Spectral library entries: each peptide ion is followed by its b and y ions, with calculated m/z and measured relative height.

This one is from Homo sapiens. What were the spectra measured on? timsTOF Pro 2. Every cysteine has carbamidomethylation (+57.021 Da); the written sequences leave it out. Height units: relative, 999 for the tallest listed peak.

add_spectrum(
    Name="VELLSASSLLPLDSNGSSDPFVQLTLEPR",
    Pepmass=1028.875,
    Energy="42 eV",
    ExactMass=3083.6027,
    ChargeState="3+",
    msms=[(342.2024, 633, "b3"), (455.2864, 500, "b4"), (600.3428, 696, "y10²⁺"), (613.3555, 357, "b6"), (615.3461, 588, "y5"), (856.4887, 250, "y7"), (1013.5877, 80, "b10"), (1036.5184, 999, "y19²⁺"), (1093.0604, 803, "y20²⁺"), (1193.1184, 80, "y22²⁺")]
)

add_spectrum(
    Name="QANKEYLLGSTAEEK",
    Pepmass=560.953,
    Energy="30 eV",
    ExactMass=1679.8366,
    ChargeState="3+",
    msms=[(476.2351, 999, "y4"), (571.2834, 712, "b5"), (577.2828, 666, "y5"), (664.3148, 287, "y6"), (721.3363, 675, "y7"), (734.3468, 490, "b6"), (834.4203, 731, "y8"), (847.4308, 925, "b7")]
)

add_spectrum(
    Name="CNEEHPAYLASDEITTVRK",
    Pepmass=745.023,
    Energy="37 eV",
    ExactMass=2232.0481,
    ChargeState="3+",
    msms=[(275.0808, 639, "b2"), (481.2693, 505, "y8²⁺"), (501.1927, 612, "b8²⁺"), (524.7853, 236, "y9²⁺"), (593.2533, 231, "b10²⁺"), (604.3777, 999, "y5"), (636.7693, 639, "b11²⁺"), (670.2250, 161, "b5"), (694.2828, 457, "b12²⁺"), (717.4617, 655, "y6"), (782.4225, 328, "y14²⁺"), (838.3148, 398, "b7"), (846.5043, 719, "y7"), (961.5313, 301, "y8"), (979.9945, 500, "y17²⁺"), (1001.3782, 236, "b8"), (1048.5634, 150, "y9"), (1114.4623, 220, "b9"), (1119.6005, 252, "y10"), (1232.6844, 564, "y11"), (1272.5314, 226, "b11")]
)

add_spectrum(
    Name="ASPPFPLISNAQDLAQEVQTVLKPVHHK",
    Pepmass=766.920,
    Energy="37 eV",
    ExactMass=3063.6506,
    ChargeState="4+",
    msms=[(284.1717, 387, "y2"), (353.1819, 405, "b4"), (500.2504, 405, "b5"), (520.2991, 286, "y4"), (529.8271, 458, "y9²⁺"), (593.8564, 625, "y10²⁺"), (597.3031, 198, "b6"), (617.3518, 339, "y5"), (643.3906, 286, "y11²⁺"), (707.9119, 603, "y12²⁺"), (710.3872, 312, "b7"), (745.4468, 260, "y6"), (771.9412, 840, "y13²⁺"), (807.4597, 999, "y14²⁺"), (823.4713, 577, "b8"), (858.5308, 400, "y7"), (864.0018, 541, "y15²⁺"), (910.5033, 260, "b9"), (921.5153, 480, "y16²⁺"), (957.5992, 400, "y8"), (985.5446, 370, "y17²⁺"), (1021.0631, 365, "y18²⁺"), (1024.5463, 92, "b10"), (1058.6470, 383, "y9"), (1078.0846, 299, "y19²⁺"), (1095.5834, 233, "b11"), (1121.6006, 255, "y20²⁺"), (1186.7054, 198, "y10"), (1223.6418, 308, "b12"), (1285.7739, 176, "y11")]
)

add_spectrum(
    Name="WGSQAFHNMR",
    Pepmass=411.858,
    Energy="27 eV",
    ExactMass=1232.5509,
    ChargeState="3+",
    msms=[(279.1343, 774, "y4²⁺"), (306.1594, 470, "y2"), (331.1401, 999, "b3"), (352.6685, 893, "y5²⁺"), (407.6852, 715, "b7²⁺"), (420.2024, 589, "y3"), (452.2163, 635, "y7²⁺"), (459.1987, 483, "b4"), (495.7323, 794, "y8²⁺"), (524.2431, 787, "y9²⁺"), (530.2269, 390, "b9²⁺"), (557.2613, 602, "y4"), (704.3297, 986, "y5"), (775.3668, 516, "y6"), (903.4254, 430, "y7")]
)

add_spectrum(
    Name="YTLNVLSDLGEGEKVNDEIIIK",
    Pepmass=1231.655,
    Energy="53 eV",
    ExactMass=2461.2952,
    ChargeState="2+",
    msms=[(260.1969, 458, "y2"), (591.3137, 635, "b5"), (704.3978, 198, "b6"), (844.4775, 656, "y7"), (943.5459, 999, "y8"), (1019.5408, 624, "b9"), (1071.6409, 728, "y9"), (1257.7048, 531, "y11"), (1443.7689, 500, "y13")]
)

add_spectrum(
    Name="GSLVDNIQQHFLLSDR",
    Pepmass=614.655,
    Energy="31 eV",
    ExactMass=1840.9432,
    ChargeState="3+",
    msms=[(258.1448, 414, "b3"), (357.2133, 639, "b4"), (377.1779, 459, "y3"), (472.2402, 279, "b5"), (572.2989, 396, "y9²⁺"), (603.3461, 333, "y5"), (628.8409, 423, "y10²⁺"), (685.8624, 486, "y11²⁺"), (743.3759, 999, "y12²⁺"), (750.4145, 635, "y6"), (792.9101, 391, "y13²⁺"), (849.4521, 369, "y14²⁺"), (887.4734, 90, "y7"), (1015.5320, 382, "y8"), (1092.5432, 252, "b10"), (1143.5906, 211, "y9")]
)

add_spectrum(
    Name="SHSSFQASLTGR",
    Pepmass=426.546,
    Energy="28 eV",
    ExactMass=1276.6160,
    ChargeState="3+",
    msms=[(175.1190, 26, "y1"), (225.0982, 360, "b2"), (232.1404, 279, "y2"), (312.1302, 415, "b3"), (333.1881, 184, "y3"), (337.6483, 308, "b6²⁺"), (399.1623, 253, "b4"), (446.2722, 469, "y4"), (533.3042, 999, "y5"), (546.2307, 242, "b5"), (604.3413, 631, "y6"), (674.2892, 222, "b6"), (745.3264, 291, "b7"), (832.3584, 135, "b8")]
)

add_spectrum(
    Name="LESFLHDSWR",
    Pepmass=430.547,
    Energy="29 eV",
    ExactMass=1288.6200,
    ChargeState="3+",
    msms=[(350.6617, 481, "y5²⁺"), (407.2037, 513, "y6²⁺"), (448.2303, 298, "y3"), (563.2573, 481, "y4"), (700.3162, 973, "y5"), (813.4002, 999, "y6"), (960.4686, 450, "y7"), (1047.5006, 246, "y8")]
)

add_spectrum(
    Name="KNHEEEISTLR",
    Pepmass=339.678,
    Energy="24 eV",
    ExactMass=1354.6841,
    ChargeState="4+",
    msms=[(288.2030, 920, "y2"), (319.6483, 999, "b5²⁺"), (384.1696, 758, "b6²⁺"), (389.2507, 790, "y3"), (476.2827, 934, "y4"), (638.2892, 490, "b5"), (767.3318, 385, "b6")]
)

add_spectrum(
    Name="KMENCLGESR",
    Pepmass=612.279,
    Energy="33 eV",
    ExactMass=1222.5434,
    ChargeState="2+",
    msms=[(260.1427, 125, "b2"), (721.3298, 777, "y6"), (835.3727, 999, "y7"), (964.4153, 444, "y8"), (1095.4558, 902, "y9")]
)

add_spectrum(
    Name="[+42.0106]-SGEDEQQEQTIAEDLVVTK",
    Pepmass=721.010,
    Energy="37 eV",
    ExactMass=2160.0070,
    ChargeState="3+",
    msms=[(347.2289, 685, "y3"), (431.1409, 999, "b4"), (674.4083, 363, "y6"), (688.2421, 851, "b6"), (803.4509, 405, "y7"), (816.3006, 396, "b7"), (874.4880, 636, "y8"), (987.5721, 537, "y9"), (1088.6198, 768, "y10"), (1174.4495, 372, "b10"), (1602.6401, 74, "b14")]
)

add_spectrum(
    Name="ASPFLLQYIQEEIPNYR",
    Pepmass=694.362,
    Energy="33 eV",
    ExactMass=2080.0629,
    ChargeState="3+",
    msms=[(516.2817, 790, "b5"), (549.2780, 999, "y4"), (629.3657, 424, "b6"), (662.3621, 411, "y5"), (726.8595, 555, "y11²⁺"), (920.4472, 333, "y7"), (920.4876, 215, "b8"), (1033.5717, 561, "b9"), (1048.5059, 444, "y8"), (1161.5898, 327, "y9")]
)

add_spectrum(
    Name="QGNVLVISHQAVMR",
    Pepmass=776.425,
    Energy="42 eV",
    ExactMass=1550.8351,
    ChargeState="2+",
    msms=[(399.1987, 893, "b4"), (512.2827, 999, "b5"), (741.3824, 547, "y6"), (828.4145, 567, "y7"), (941.4985, 423, "y8"), (1040.5670, 538, "y9"), (1153.6510, 797, "y10"), (1246.6903, 471, "b12")]
)